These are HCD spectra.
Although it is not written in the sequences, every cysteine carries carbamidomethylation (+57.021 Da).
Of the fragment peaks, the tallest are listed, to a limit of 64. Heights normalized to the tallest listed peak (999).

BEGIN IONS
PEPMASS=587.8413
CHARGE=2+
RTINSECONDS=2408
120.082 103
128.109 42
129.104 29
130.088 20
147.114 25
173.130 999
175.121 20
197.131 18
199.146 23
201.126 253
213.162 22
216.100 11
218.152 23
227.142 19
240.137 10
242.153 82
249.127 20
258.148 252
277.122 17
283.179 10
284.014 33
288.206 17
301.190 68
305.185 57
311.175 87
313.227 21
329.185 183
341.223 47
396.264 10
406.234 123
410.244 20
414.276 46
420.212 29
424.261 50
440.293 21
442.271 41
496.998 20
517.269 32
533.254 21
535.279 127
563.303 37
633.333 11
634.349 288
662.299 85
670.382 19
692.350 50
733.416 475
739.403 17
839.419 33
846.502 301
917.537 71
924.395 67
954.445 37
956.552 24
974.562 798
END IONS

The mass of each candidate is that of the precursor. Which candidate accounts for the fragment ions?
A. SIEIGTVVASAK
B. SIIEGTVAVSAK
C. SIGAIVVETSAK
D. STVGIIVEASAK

The answer is SIGAIVVETSAK, option C. Looking at matched b and y ions, we get 5 for A, 5 for B, 14 for C and 3 for D.

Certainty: secure, 99%
Ions assigned: y1-H2O (129.10), y1-NH3 (130.09), y1 (147.11), a2 (173.13), VV internal (199.15), b2 (201.13), IV internal (213.16), y2 (218.15), b3-H2O (240.14), IGA internal (242.15), b3 (258.15), a4 (301.19), y3 (305.19), b4-H2O (311.18), b4 (329.19), GAIV internal (341.22), y4 (406.23), a5 (414.28), b5-H2O (424.26), b5 (442.27), y5-H2O (517.27), y5 (535.28), y6 (634.35), y7 (733.42), y8 (846.50), y9 (917.54), y10-H2O (956.55), y10 (974.56)